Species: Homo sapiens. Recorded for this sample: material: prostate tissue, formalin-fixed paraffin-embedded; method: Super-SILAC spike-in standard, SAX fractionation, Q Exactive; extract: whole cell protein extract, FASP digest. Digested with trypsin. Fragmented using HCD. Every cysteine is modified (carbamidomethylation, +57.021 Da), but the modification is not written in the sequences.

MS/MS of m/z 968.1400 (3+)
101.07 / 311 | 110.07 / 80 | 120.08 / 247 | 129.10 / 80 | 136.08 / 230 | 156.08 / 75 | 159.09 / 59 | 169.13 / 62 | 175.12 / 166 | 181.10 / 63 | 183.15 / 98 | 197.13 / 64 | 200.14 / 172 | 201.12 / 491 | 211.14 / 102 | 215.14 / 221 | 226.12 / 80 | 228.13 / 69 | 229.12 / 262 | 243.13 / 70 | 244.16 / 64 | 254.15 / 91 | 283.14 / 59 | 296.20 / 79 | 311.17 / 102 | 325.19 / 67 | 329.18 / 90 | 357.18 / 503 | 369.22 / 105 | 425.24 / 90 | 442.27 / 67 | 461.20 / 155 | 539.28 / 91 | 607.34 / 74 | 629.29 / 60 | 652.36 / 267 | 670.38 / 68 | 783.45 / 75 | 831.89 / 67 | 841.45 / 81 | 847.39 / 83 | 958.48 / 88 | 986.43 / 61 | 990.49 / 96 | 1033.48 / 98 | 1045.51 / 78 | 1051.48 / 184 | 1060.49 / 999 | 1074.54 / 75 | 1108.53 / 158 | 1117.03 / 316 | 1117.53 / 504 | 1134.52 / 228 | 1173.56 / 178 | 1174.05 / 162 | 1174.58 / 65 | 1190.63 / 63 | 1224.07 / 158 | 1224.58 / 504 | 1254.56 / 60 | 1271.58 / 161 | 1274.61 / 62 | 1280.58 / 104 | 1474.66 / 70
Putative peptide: DLQVTLIPTFDSVAMHTWYAETHAR
Confidence: 0.90
Formula: C131H196N34O39S; Calculated monoisotopic mass: 2901.4120 Da; Explained intensity: 71%; Backbone bonds with an ion: 11 of 24; Species: Homo sapiens; Precursor neutral mass: 2901.398 Da; Residues the ladder does not order: D1-L2, P8-M15, Y19-A24
Assignments:
101.07 / 311 (Q immonium) | 110.07 / 80 (H immonium) | 120.08 / 247 (F immonium) | 129.10 / 80 (?) | 136.08 / 230 (Y immonium) | 156.08 / 75 (?) | 159.09 / 59 (W immonium) | 169.13 / 62 (?) | 175.12 / 166 (y_1) | 181.10 / 63 (?) | 183.15 / 98 (int IP-CO) | 197.13 / 64 (int TL-H2O) | 200.14 / 172 (int QV-CO) | 201.12 / 491 (a_2) | 211.14 / 102 (int IP) | 215.14 / 221 (int TL) | 226.12 / 80 (?) | 228.13 / 69 (int QV) | 229.12 / 262 (b_2) | 243.13 / 70 (?) | 244.16 / 64 (?) | 254.15 / 91 (?) | 283.14 / 59 (?) | 296.20 / 79 (?) | 311.17 / 102 (?) | 325.19 / 67 (?) | 329.18 / 90 (a_3) | 357.18 / 503 (b_3) | 369.22 / 105 (?) | 425.24 / 90 (?) | 442.27 / 67 (int LQVT) | 461.20 / 155 (int PTFD) | 539.28 / 91 (b_5-H2O) | 607.34 / 74 (?) | 629.29 / 60 (?) | 652.36 / 267 (b_6-H2O) | 670.38 / 68 (b_6) | 783.45 / 75 (b_7) | 831.89 / 67 (?) | 841.45 / 81 (?) | 847.39 / 83 (y_7) | 958.48 / 88 (?) | 986.43 / 61 (?) | 990.49 / 96 (?) | 1033.48 / 98 (y_8) | 1045.51 / 78 (?) | 1051.48 / 184 (y_18-H2O++) | 1060.49 / 999 (y_18++) | 1074.54 / 75 (?) | 1108.53 / 158 (y_19-NH3++) | 1117.03 / 316 (y_19++) | 1117.53 / 504 (y_9-NH3) | 1134.52 / 228 (y_9) | 1173.56 / 178 (y_20++) | 1174.05 / 162 (?) | 1174.58 / 65 (?) | 1190.63 / 63 (?) | 1224.07 / 158 (y_21++) | 1224.58 / 504 (?) | 1254.56 / 60 (y_10-NH3) | 1271.58 / 161 (y_10) | 1274.61 / 62 (?) | 1280.58 / 104 (?) | 1474.66 / 70 (?)